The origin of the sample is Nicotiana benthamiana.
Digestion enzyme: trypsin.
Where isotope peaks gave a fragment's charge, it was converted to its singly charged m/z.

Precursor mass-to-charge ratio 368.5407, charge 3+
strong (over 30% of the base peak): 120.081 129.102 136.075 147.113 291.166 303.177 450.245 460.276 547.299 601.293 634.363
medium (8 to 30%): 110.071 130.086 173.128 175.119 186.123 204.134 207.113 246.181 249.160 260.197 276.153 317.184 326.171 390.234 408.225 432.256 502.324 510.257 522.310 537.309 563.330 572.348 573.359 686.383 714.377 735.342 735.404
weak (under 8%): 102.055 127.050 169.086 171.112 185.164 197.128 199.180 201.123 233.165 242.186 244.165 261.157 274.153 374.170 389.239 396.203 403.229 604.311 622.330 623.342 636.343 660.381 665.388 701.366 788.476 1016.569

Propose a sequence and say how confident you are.
1. SLREDIVSGK 99%

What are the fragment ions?
129.102 y1-H2O; 601.293 b5; 147.113 y1; 291.166 y3; 130.086 y1-NH3; 390.234 y4; 714.377 b6; 186.123 y2-H2O; 204.134 y2; 686.383 a6; 173.128 a2; 102.055 imm. E; 201.123 b2; 1016.569 y9